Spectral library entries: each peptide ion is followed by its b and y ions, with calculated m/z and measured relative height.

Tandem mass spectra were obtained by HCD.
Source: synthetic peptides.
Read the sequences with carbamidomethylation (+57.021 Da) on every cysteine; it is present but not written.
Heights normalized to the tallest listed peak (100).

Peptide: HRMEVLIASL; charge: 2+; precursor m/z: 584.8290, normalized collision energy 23
110.071 (I=7) = imm. H
132.102 (I=12) = y1
219.134 (I=40) = y2
290.171 (I=21) = y3
294.167 (I=3) = b2
383.705 (I=30) = b6²⁺
403.255 (I=4) = y4
440.247 (I=63) = b7²⁺
475.766 (I=100) = b8²⁺
516.339 (I=3) = y5
519.282 (I=66) = b9²⁺
554.250 (I=3) = b4
653.319 (I=10) = b5
766.403 (I=43) = b6
879.487 (I=52) = b7
950.524 (I=47) = b8
1037.556 (I=7) = b9

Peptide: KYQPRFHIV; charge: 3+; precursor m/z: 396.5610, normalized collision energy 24
118.086 (I=8) = y1
231.170 (I=10) = y2
292.166 (I=1) = b2
337.193 (I=1) = b5²⁺
368.229 (I=1) = y3
384.729 (I=2) = y6²⁺
410.727 (I=1) = b6²⁺
420.224 (I=1) = b3
448.759 (I=5) = y7²⁺
479.256 (I=100) = b7²⁺
515.298 (I=1) = y4
530.290 (I=36) = y8²⁺
535.798 (I=18) = b8²⁺
768.452 (I=8) = y6
957.505 (I=1) = b7

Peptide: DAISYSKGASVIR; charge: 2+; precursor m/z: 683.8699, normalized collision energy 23
175.119 (I=18) = y1
187.071 (I=16) = b2
288.203 (I=5) = y2
300.155 (I=33) = b3
365.732 (I=1) = y7²⁺
387.187 (I=24) = b4
387.271 (I=3) = y3
409.248 (I=4) = y8²⁺
474.303 (I=9) = y4
490.780 (I=18) = y9²⁺
534.296 (I=100) = y10²⁺
545.341 (I=7) = y5
550.251 (I=4) = b5
590.838 (I=58) = y11²⁺
602.362 (I=54) = y6
626.356 (I=45) = y12²⁺
637.283 (I=7) = b6
730.457 (I=14) = y7
765.378 (I=2) = b7
817.489 (I=25) = y8
822.399 (I=1) = b8
893.436 (I=3) = b9
980.552 (I=13) = y9
1067.584 (I=25) = y10
1079.537 (I=1) = b11
1180.668 (I=1) = y11
1192.621 (I=2) = b12

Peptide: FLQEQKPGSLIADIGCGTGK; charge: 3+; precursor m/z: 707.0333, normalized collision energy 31
147.113 (I=12) = y1
204.134 (I=12) = y2
261.160 (I=43) = b2
305.182 (I=6) = y3
346.673 (I=5) = y7²⁺
362.203 (I=13) = y4
389.218 (I=20) = b3
496.247 (I=8) = y10²⁺
518.261 (I=7) = b4
522.234 (I=11) = y5
564.806 (I=8) = b10²⁺
579.255 (I=75) = y6
646.320 (I=13) = b5
673.343 (I=6) = y14²⁺
692.340 (I=50) = y7
737.390 (I=18) = y15²⁺
801.419 (I=10) = y16²⁺
807.367 (I=62) = y8
865.941 (I=19) = y17²⁺
878.404 (I=100) = y9
929.970 (I=29) = y18²⁺
986.993 (I=6) = b19²⁺
991.488 (I=23) = y10
1015.521 (I=6) = b9
1128.605 (I=21) = b10
1345.678 (I=36) = y14

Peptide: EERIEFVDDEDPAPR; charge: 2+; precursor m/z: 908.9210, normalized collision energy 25
175.119 (I=1) = y1
272.172 (I=1) = y2
415.194 (I=1) = b3
440.262 (I=100) = y4
528.278 (I=1) = b4
555.289 (I=2) = y5
657.320 (I=2) = b5
684.331 (I=7) = y6
779.878 (I=3) = y13²⁺
799.358 (I=6) = y7
844.400 (I=12) = y14²⁺
903.457 (I=1) = b7
914.385 (I=1) = y8
1013.453 (I=1) = y9
1018.484 (I=6) = b8
1133.511 (I=6) = b9
1160.522 (I=1) = y10
1262.554 (I=1) = b10
1289.564 (I=1) = y11
1377.580 (I=38) = b11
1402.649 (I=1) = y12
1545.670 (I=1) = b13